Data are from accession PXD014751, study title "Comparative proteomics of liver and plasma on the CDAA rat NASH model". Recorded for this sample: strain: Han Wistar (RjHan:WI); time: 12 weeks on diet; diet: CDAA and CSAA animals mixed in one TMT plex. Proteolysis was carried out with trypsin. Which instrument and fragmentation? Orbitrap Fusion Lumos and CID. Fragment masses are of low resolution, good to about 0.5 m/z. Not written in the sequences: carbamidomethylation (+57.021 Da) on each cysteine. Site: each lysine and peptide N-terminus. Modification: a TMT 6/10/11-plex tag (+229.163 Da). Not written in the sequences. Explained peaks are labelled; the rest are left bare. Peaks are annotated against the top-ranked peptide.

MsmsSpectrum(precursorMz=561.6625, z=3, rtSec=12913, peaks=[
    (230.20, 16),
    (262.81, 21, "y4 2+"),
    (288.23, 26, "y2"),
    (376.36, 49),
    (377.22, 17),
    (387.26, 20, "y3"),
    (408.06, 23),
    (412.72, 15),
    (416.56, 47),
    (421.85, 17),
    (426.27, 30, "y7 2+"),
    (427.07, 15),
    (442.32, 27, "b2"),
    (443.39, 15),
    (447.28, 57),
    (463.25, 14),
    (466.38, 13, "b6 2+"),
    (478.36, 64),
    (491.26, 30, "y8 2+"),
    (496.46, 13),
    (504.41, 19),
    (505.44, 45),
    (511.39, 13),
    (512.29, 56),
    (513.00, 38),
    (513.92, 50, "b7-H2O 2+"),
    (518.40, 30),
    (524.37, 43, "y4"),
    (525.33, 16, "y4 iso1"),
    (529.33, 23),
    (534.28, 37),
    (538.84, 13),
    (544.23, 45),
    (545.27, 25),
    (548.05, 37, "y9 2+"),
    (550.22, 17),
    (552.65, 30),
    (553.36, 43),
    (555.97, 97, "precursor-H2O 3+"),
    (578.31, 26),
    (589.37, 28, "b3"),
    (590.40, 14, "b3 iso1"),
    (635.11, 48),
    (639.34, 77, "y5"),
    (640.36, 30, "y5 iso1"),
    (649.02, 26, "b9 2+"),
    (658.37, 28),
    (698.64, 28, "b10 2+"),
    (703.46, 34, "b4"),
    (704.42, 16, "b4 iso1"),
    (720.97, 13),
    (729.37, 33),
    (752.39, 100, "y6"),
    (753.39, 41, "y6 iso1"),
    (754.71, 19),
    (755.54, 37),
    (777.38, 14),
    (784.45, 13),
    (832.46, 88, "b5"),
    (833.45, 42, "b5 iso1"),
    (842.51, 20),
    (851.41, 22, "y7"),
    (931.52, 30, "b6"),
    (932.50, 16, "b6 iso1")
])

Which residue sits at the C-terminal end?
That is arginine (R).

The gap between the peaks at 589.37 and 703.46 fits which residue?
The separation is 114.09, consistent with asparagine (N) at residue mass 114.04.

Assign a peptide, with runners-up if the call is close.
VLFNEVLDHVLR [almost certain]

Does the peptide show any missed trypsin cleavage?
No missed sites.

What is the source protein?
Cytoplasmic dynein 1 heavy chain 1 (Dync1h1, P38650), residues 2908 to 2919 (not unique: other genes encoding it, 1).